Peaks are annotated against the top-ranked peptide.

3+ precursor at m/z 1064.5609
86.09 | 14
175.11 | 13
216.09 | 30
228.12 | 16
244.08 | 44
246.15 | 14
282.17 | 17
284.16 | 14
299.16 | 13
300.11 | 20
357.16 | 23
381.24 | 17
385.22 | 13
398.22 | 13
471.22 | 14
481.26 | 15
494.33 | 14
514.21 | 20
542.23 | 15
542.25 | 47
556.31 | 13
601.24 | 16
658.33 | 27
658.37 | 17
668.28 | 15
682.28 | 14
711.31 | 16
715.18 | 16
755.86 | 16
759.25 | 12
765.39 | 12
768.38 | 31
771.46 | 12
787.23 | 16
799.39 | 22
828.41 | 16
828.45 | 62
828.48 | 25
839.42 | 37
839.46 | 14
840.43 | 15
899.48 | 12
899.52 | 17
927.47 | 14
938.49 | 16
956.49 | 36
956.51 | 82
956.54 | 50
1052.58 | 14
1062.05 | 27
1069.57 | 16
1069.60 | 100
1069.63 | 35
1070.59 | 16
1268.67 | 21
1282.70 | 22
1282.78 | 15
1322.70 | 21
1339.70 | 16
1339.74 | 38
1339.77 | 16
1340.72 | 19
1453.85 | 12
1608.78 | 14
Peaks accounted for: 175.11 (y1); 246.15 (y2); 658.37 (y6); 771.46 (y7); 828.48 (y8); 899.52 (y9); 956.51 (y10); 1069.60 (y11); 1282.70 (y13); 1339.74 (y14); 357.16 (b3); 471.22 (b4); 542.25 (b5); 799.39 (b8); 927.47 (b9); 556.31 (b11²⁺); 1062.05 (b21²⁺); 1052.58 (y11-NH3); 1322.70 (y14-NH3); 668.28 (b7-H2O); 755.86 (b15-NH3²⁺); 1608.78 (b16-H2O); 216.09 (a2); 899.48 (a9); 514.21 (internal-PSDVD); 601.24 (internal-PSDVDS); 86.09 (immonium L/I); 1070.59 (y11 13C); 1340.72 (y14 13C)
Sequence: (+57.02)-DALNASGLKPSDVDSVILGNVLGAGLGQNIAR
Confidence: low, 40%
Runners-up: another sequence or form (low, 60%)
Measured neutral mass: 3190.661 Da

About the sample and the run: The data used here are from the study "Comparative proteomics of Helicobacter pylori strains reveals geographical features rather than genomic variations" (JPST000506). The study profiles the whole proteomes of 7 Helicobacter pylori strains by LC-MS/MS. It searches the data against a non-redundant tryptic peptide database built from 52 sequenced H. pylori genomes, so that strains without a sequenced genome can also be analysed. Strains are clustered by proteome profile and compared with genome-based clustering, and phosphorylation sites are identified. Proteins were subjected to digestion with trypsin.